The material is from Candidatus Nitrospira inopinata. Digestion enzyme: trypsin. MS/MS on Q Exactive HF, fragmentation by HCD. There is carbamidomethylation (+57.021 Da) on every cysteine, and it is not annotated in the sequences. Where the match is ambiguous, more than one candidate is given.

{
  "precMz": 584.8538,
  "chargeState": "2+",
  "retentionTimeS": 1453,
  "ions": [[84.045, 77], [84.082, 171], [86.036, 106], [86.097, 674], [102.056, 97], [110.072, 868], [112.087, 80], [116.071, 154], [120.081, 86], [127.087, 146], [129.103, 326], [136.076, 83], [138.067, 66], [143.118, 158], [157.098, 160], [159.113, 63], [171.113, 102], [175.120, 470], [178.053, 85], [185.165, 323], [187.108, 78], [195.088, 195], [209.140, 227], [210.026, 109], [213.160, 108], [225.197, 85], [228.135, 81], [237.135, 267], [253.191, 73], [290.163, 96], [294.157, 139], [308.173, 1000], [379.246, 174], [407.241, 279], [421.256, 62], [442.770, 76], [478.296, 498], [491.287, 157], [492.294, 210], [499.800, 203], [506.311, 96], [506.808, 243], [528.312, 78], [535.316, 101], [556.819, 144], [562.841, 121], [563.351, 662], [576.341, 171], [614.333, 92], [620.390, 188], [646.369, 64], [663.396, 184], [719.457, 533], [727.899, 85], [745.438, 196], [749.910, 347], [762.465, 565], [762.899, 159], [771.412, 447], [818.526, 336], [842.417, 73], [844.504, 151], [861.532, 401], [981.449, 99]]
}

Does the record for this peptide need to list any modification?
Yes, as follows: carbamylation on K6.

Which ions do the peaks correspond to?
175.120 y1+ +R | 421.256 y3+ +FV | 492.294 y4+ +A | 663.396 y5+ +K(carb) | 762.465 y6+ +V | 861.532 y7+ +V | 499.800 y8++ +H | 528.312 y9++ +G | 171.113 b2+ +LG | 308.173 b3+ +H | 407.241 b4+ +V | 506.311 b5+ +V | 646.369 y5-NH3+ | 745.438 y6-NH3+ | 844.504 y7-NH3+ | 491.287 y8-NH3++ | 290.163 b3-H2O+ | 143.118 a2+ | 379.246 a4+ | 576.341 precursor-NH3++ | 195.088 int(GH) | 209.140 int(HV-CO) | 237.135 int(HV) | 294.157 int(GHV) | 86.097 imm L/I | 110.072 imm H | 112.087 imm R-NH3 | 120.081 imm F

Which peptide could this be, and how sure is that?
LGHVVK(carb)AFVR
ID confidence: 90%

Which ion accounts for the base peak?
The ion observed at m/z 308.173 is b3+. It represents the first 3 residues (LGH), charge 1+.

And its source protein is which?
AMP-dependent synthetase and ligase (Modular protein) (NITINOP_2396, A0A0S4KVV5), residues 454 to 463.

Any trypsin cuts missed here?
There are none.

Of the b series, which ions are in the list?
b2, b3, b4 and b5.